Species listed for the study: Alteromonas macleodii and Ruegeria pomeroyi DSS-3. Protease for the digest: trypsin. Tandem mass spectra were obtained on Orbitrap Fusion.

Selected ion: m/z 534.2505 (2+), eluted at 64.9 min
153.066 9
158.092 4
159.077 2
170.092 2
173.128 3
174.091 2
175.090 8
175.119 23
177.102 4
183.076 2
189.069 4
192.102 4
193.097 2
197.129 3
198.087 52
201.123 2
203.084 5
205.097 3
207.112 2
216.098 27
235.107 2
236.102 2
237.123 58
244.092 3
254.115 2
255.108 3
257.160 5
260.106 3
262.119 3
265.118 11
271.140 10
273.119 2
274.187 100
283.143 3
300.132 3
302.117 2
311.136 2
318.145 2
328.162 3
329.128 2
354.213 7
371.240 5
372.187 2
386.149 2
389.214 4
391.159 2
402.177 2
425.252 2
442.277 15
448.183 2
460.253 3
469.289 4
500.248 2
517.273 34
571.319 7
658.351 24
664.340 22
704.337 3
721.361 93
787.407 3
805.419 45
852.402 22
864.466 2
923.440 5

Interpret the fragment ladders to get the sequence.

The precursor ion (m/z 534.2505, charge 2+) has a neutral mass of 1066.486 Da.

y ions: C-terminus first, starting mass water plus a proton (19.018):
y1 175.119: +156.101 = R
y2 274.187: +99.068 = V
y3 389.214: +115.027 = D
y4 460.253: +71.039 = A
y5 517.273: +57.020 = G
y6 664.340: +147.067 = F
y7 721.361: +57.021 = G
y8 852.402: +131.041 = M
y9 923.440: +71.038 = A
The whole peptide (MH+) lies 144.05 above the last y ion, matching possibly G + S (order not shown)

Reading, N- to C-terminus: [144.05]AMGFGADVR (unresolved stretches are given as masses).

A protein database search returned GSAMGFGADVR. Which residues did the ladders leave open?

144.05 = GS (calculated 144.053)
Peptide mass: 1066.487 Da (calculated).

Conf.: 0.99
Labelled peaks: 274.187: y2; 721.361: y7; 198.087: b3-H2O; 517.273: y5; 216.098: b3; 175.119: y1; 852.402: y8; 664.340: y6; 175.090: internal-AM-CO; 923.440: y9; 257.160: y2-NH3; 203.084: internal-AM; 177.102: internal-GF-CO; 189.069: internal-MG; 158.092: y1-NH3; 389.214: y3; 205.097: internal-GF; 704.337: y7-NH3; 460.253: y4; 244.092: internal-GAD; 262.119: internal-GFG; 260.106: internal-AMG; 329.128: b4-H2O; 372.187: y3-NH3; 386.149: b5-H2O; 391.159: internal-FGAD; 500.248: y5-NH3; 159.077: internal-SA